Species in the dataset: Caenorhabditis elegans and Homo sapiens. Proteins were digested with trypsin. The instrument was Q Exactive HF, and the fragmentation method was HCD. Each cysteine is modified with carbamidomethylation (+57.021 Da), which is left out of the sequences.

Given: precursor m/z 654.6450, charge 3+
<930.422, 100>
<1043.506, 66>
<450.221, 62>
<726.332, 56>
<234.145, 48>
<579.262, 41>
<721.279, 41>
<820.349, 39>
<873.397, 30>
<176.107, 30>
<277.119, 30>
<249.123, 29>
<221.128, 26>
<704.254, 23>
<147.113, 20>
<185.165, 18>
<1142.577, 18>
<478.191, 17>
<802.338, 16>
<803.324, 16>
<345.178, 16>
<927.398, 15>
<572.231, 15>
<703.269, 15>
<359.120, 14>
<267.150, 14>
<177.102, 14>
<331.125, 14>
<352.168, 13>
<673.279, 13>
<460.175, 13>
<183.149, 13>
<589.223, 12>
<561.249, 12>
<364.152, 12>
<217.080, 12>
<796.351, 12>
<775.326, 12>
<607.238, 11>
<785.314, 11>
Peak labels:
| m/z | ion |
|---|---|
| 147.11 | y1 |
| 234.15 | y2 |
| 450.22 | y4 |
| 579.26 | y5 |
| 726.33 | y6 |
| 873.40 | y7 |
| 930.42 | y8 |
| 1043.51 | y9 |
| 1142.58 | y10 |
| 249.12 | b2 |
| 478.19 | b5 |
| 607.24 | b6 |
| 721.28 | b7 |
| 820.35 | b8 |
| 345.18 | y3-H2O |
| 561.25 | y5-H2O |
| 589.22 | b6-H2O |
| 703.27 | b7-H2O |
| 704.25 | b7-NH3 |
| 802.34 | b8-H2O |
| 803.32 | b8-NH3 |
| 221.13 | a2 |
| 217.08 | internal-ES |
| 277.12 | internal-FE |
| 331.13 | internal-TGGD |
| 352.17 | internal-GFF |
| 359.12 | internal-DEN |
| 364.15 | internal-FES |
Best match: FTGGDENVVIGFFESESK (prob. 99%)
Modified residues: none
Elemental formula: C88H128N20O31
Calculated mass: 1960.9054 Da
Matched intensity: 82%
Bonds covered: 13 of 17
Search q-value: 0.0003
Organism: Caenorhabditis elegans
Order not fixed by the main ion series: F1-T2, G3-D5, S15-E16